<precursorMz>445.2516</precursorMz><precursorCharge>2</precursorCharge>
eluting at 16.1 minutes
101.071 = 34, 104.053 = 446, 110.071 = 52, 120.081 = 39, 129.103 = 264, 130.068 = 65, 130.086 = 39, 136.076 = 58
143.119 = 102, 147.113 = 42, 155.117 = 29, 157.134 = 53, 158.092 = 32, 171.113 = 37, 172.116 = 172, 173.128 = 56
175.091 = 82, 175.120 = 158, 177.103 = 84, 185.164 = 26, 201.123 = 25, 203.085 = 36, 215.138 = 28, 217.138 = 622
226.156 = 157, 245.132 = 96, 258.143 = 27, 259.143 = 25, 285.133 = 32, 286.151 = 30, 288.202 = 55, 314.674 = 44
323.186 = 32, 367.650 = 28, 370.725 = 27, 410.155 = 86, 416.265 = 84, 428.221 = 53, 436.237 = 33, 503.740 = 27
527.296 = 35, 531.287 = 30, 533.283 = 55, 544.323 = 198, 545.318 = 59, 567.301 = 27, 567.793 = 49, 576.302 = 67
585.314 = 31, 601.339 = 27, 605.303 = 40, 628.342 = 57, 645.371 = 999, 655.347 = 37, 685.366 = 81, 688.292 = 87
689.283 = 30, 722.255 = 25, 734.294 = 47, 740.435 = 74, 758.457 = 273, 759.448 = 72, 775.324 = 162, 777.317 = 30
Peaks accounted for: imm(Q) at 101.071, imm(M) at 104.053, y1-NH3 at 158.092, y1 at 175.120, internal LT at 215.138, a2 at 217.138, b2 at 245.132, y2 at 288.202, y5-NH3^2 at 314.674, y5^2 at 323.186, y6-H2O^2 at 370.725, y3 at 416.265, y4-NH3 at 527.296, y4 at 544.323, y5-NH3 at 628.342, y5 at 645.371, y6-H2O at 740.435, y6 at 758.457
Peptide candidates:
  MLTQQLR: 0.99
Modifications: none
Molecular formula: C37H68N12O11S
Error: +4.0 ppm
Explained intensity: 55%
Bonds covered: 6 of 6
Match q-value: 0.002
Protein match: Transcriptional regulator (C3Y92_15280, A0A4P6HP41)

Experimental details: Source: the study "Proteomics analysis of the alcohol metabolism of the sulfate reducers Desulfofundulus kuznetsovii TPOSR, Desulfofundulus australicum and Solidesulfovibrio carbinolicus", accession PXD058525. Sample details: material: cells; genotype: wild type; treatment: electron donor: methanol; dose: 20 mM; medium: sulfate basal medium with cobalt and vitamin B12; time: mid-exponential phase. Peptides were generated by digestion with trypsin. Instrument: Orbitrap Exploris 480 (fragmentation by HCD).